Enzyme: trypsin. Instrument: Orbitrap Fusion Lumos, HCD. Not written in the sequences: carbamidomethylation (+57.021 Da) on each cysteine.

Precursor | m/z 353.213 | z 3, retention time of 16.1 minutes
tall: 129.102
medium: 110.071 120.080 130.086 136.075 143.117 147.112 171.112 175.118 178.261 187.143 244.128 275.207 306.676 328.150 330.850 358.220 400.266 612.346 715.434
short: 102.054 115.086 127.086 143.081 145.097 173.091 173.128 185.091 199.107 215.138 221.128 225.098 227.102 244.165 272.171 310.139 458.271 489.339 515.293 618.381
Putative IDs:
#1 VAATPETIKK, 99%
Molecular formula: C47H84N12O15; Intensity explained: 43%; Measured neutral mass: 1056.617 Da; Order taken from the database: V1-A2, A3-T4, T7-I8
Peak identities: 147.112: y1 | 275.207: y2 | 489.339: y4 | 618.381: y5 | 715.434: y6 | 358.220: y6++ | 171.112: b2 | 129.102: y1-H2O | 130.086: y1-NH3 | 143.117: a2 | 244.128: int(AAT) | 310.139: int(TPE-H2O) | 328.150: int(TPE) | 102.054: immonium E